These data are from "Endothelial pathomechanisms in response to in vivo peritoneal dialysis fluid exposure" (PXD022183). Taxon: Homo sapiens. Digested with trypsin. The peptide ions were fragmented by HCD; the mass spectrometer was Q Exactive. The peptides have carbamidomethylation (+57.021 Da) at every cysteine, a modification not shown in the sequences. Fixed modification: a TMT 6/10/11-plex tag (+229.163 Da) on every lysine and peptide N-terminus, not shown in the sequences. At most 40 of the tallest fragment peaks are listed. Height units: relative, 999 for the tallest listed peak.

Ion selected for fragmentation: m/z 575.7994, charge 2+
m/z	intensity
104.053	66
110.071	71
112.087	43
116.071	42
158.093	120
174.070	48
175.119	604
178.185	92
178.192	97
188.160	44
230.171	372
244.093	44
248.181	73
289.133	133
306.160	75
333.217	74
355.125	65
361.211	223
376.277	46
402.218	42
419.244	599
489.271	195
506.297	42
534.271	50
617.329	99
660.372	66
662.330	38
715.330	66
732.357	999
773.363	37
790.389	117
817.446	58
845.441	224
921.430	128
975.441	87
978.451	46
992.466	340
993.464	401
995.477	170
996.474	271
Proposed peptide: MQQDLMR
Assignment confidence: confident, 99%
Alternatives: nothing close
Calculated monoisotopic mass: 1149.5837 Da
Share of listed intensity explained: 67%
Protein match: Collectin-12 (COLEC12, Q5KU26)
Protein's organism: Homo sapiens
Neutral mass: 1149.584 Da
Order not fixed by the main ion series: none
Annotation: 175.119 is y1; 306.160 is y2; 419.244 is y3; 534.271 is y4; 662.330 is y5; 790.389 is y6; 361.211 is b1; 489.271 is b2; 617.329 is b3; 732.357 is b4; 845.441 is b5; 158.093 is y1-NH3; 289.133 is y2-NH3; 402.218 is y3-NH3; 773.363 is y6-NH3; 715.330 is b4-NH3; 333.217 is a1; 817.446 is a5; 244.093 is internal QD; 104.053 is imm(M); 112.087 is imm(R-NH3); 230.171 is cleaved tag